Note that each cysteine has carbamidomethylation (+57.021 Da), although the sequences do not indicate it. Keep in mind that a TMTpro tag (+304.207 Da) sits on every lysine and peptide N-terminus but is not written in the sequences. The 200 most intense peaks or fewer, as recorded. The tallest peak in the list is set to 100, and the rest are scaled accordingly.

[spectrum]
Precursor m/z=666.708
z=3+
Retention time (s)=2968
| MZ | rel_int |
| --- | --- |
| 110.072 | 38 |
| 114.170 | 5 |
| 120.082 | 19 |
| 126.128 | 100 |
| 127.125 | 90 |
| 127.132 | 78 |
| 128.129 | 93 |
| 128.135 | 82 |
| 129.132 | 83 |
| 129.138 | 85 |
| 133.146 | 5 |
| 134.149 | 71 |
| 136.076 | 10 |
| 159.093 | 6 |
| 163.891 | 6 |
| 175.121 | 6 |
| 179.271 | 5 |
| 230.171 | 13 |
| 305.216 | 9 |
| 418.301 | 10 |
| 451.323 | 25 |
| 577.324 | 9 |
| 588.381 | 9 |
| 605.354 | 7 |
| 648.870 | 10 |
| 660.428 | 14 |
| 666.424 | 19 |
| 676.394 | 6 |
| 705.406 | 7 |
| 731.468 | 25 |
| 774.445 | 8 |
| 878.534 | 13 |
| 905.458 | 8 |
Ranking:
  IIEAFMSQGEHK (confident)
Modifications: only the fixed ones
Elemental formula: C77[13C]14H146N18[15N]4O25S
Bond coverage: 7 of 11
Protein match: Protein ELYS (Ahctf1, Q8CJF7)
Protein positions: 846-857
Protein's organism: Mus musculus
Labelled peaks: 110.072 immonium H, 120.082 immonium F, 126.128 reporter, 127.125 reporter, 127.132 reporter, 128.129 reporter, 128.135 reporter, 129.132 reporter, 129.138 reporter, 133.146 reporter, 134.149 reporter, 305.216 cleaved tag, 418.301 b1, 451.323 y1, 588.381 y2, 660.428 b3, 731.468 b4, 774.445 y4, 878.534 b5

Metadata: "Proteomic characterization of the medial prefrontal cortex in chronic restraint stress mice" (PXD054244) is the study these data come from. The material is from Mus musculus. Sample details: material: medial prefrontal cortex. Protein digestion was performed with trypsin. Analysis was carried out on Orbitrap Fusion Lumos.